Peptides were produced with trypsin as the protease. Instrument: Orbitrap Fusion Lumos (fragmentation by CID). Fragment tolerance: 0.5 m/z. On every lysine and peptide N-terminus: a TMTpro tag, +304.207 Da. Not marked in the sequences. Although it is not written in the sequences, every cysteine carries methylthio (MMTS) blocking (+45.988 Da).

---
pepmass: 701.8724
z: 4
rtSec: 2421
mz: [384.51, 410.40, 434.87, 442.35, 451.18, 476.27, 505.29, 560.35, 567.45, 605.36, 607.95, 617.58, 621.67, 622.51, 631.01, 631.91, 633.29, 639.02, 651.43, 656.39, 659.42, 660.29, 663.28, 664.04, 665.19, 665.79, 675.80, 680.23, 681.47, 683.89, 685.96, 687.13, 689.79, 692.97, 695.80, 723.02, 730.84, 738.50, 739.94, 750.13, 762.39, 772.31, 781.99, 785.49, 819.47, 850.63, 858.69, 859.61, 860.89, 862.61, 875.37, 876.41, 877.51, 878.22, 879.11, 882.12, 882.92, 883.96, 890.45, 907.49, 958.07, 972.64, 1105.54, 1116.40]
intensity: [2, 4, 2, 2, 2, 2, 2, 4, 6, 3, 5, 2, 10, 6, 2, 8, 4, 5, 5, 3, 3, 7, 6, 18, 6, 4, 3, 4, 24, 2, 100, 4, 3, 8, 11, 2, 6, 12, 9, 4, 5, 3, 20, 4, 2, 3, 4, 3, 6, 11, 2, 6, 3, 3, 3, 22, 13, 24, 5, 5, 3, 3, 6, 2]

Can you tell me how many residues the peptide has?
It contains 18 residues.

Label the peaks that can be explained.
{"451.18": "y1", "664.04": "y6(2+)", "738.50": "y7(2+)", "781.99": "y8(2+)", "850.63": "y9(2+)", "907.49": "y11(2+)", "958.07": "y12(2+)", "505.29": "b2", "633.29": "b3", "762.39": "b4", "819.47": "b5", "890.45": "b6", "1105.54": "b9", "621.67": "b10(2+)", "739.94": "b12(2+)", "862.61": "a6"}

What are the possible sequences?
SLQEGATGGHSCPQAM(+15.99)KK
ID confidence: very high
Other candidates: none close

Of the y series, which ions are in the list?
y1, y6, y7, y8, y9, y11 and y12.